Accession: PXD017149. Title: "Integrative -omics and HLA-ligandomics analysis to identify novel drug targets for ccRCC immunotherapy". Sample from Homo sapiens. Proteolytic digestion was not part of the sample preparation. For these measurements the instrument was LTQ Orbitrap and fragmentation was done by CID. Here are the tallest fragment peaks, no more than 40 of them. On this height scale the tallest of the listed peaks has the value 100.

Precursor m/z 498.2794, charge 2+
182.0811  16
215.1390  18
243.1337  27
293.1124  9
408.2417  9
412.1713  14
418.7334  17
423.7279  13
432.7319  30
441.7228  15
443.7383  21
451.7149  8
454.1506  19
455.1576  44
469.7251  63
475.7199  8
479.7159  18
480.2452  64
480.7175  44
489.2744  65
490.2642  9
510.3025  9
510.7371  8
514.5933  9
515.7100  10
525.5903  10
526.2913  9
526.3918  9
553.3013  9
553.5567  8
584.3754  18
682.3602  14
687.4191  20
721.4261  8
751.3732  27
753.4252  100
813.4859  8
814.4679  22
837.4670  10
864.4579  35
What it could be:
1) IESGVHGALL (highly likely, 90%)
PTMs: none
Formula: C44H74N12O14
Calculated mass: 994.5447 Da
Mass error: -0.5 ppm
Share of listed intensity explained: 37%
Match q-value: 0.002
Protein match: Liprin-alpha-1 (PPFIA1, Q13136)
Species: Homo sapiens
Order not shown by the fragments: I1-E2, S3-V5, H6-A8
Ions assigned: 510.3025 is y5+, 753.4252 is y8+, 243.1337 is b2+, 751.3732 is b8+, 864.4579 is b9+, 432.7319 is b9++, 423.7279 is b9-H2O++, 215.1390 is a2+, 489.2744 is parent-H2O++